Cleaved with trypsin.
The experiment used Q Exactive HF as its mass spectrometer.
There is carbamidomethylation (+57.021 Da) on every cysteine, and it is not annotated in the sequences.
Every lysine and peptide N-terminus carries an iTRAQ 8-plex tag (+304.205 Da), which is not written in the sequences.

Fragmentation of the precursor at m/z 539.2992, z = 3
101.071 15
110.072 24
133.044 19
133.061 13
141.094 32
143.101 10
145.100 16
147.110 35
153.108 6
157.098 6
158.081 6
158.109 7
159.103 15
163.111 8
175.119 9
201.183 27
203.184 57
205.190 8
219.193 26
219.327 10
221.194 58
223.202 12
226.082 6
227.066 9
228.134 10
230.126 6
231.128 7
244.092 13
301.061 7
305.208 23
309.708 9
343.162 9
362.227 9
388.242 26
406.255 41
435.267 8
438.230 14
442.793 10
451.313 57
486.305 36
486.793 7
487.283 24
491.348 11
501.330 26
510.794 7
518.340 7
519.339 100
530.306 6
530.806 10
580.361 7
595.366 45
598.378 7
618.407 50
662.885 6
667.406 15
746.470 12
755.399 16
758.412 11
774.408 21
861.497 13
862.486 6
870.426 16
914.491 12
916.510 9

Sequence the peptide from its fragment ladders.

Converting the precursor at m/z 539.2992 (3+) to neutral mass gives 1614.876 Da.

Start at 19.018 (water plus a proton) and follow the y series from the C-terminus:
y1 451.313: +432.295 = K(+304.21)
y3 595.366: +144.053 = a gap (could be G + S, in either order)
y4 755.399: +160.033 = C(+57.02)
y5 870.426: +115.027 = D
Between the last y ion and the whole peptide (MH+): 745.46 = a gap, left open

b series, reading in from the N-terminus, initial value a proton (1.007):
b1 406.255: +405.248 = T with the terminal +304.21
b2 519.339: +113.084 = L/I
b3 618.407: +99.068 = V
b4 746.470: +128.063 = Q
b5 861.497: +115.027 = D

Reading, N- to C-terminus: TLVQDC[144.053]K (unresolved stretches are given as masses). Any L could be I.

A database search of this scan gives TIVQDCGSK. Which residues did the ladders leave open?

The gap of 144.053 is GS, calculated 144.053.
Its calculated mass is 1614.886 Da, and the precursor gives 1614.876.

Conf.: 99%
Explained peaks:
- Imm-Q, 101.071
- Imm-C(cam), 133.044
- cleaved tag, 305.208
- b1, 406.255
- y1, 451.313
- a2, 491.348
- b2-18, 501.330
- b2, 519.339
- y3, 595.366
- b3, 618.407
- b4, 746.470
- y4, 755.399
- b5, 861.497
- y5, 870.426